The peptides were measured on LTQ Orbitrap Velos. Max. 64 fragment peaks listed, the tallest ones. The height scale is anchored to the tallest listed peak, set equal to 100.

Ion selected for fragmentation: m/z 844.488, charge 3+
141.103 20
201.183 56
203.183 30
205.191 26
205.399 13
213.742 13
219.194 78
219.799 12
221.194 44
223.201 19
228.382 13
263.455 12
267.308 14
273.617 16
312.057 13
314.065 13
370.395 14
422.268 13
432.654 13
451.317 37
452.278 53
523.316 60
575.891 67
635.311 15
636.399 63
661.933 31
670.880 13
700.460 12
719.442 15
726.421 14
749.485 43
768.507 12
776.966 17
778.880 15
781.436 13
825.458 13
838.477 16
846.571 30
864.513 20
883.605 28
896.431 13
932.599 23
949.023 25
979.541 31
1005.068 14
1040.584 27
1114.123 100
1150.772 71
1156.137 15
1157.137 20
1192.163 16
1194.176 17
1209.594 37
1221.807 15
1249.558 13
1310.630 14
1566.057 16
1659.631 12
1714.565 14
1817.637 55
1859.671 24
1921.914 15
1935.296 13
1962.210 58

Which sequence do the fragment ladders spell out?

For precursor m/z 844.488 and charge 3+: neutral mass 2530.442 Da.

y ions read from the C-terminal end; the starting point is water plus a proton (19.018):
y1 451.317: +432.299 = K(+304.21)
y2 883.605: +432.288 = K(+304.21)
y(n) 1150.772: +267.167 = residues left unassigned
y(n) 1221.807: +71.035 = A
From the final y ion to the full peptide (MH+): 1309.64 = residues left unassigned

b series from the N-terminal end, starting value H+ (1.007):
b1 452.278: +451.271 = F with the terminal +304.21
b2 523.316: +71.038 = A
b3 636.399: +113.083 = L/I
b4 749.485: +113.086 = L/I
b5 864.513: +115.028 = D
b6 979.541: +115.028 = D
b8 1209.594: +230.053 = possibly D + D
b9 1310.630: +101.036 = T

That gives [iTRAQ8plex]-FALLDD{230.053}TA{267.167}K[iTRAQ8plex]K[iTRAQ8plex]; these steps do not settle the rest. L is written for L/I.

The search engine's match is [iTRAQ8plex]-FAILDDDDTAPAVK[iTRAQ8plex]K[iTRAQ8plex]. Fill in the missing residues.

Gap 230.053 -> DD (230.054)
Gap 267.167 -> PAV (267.158)
Total: 2530.441 Da calculated, 2530.442 Da from the precursor.

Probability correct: 99%
Ion assignments: 451.32 is y1, 883.61 is y2, 1150.77 is y5, 575.89 is y5++, 1221.81 is y6, 661.93 is y7++, 719.44 is y8++, 776.97 is y9++, 1005.07 is y13++, 1040.58 is y14++, 452.28 is b1, 523.32 is b2, 636.40 is b3, 749.49 is b4, 864.51 is b5, 979.54 is b6, 1209.59 is b8, 1310.63 is b9, 825.46 is y10-H2O++, 838.48 is prec-H2O+++, 700.46 is PAVK[iTRAQ8plex] internal